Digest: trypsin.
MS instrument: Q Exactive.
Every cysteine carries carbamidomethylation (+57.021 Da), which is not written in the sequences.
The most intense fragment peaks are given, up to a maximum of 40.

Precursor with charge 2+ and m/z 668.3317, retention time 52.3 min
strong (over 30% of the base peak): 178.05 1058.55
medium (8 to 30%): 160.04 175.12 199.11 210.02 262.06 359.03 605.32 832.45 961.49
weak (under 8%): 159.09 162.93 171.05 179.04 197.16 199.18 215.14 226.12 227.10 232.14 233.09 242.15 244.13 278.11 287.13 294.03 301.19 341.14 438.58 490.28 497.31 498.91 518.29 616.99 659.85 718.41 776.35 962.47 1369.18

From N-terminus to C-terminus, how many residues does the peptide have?
It has 11 residues.

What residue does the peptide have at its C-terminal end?
Arginine, R.

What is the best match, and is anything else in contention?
{"YNPENLSTLER": "99%"}

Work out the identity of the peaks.
mz,ion
175.12,y(1)
278.11,b(2)
287.13,y(2)-NH3
341.14,internal NPE
605.32,y(5)
718.41,y(6)
832.45,y(7)
961.49,y(8)
1058.55,y(9)

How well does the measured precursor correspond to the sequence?
Error +1.6 ppm vs. calculated m/z 668.3306.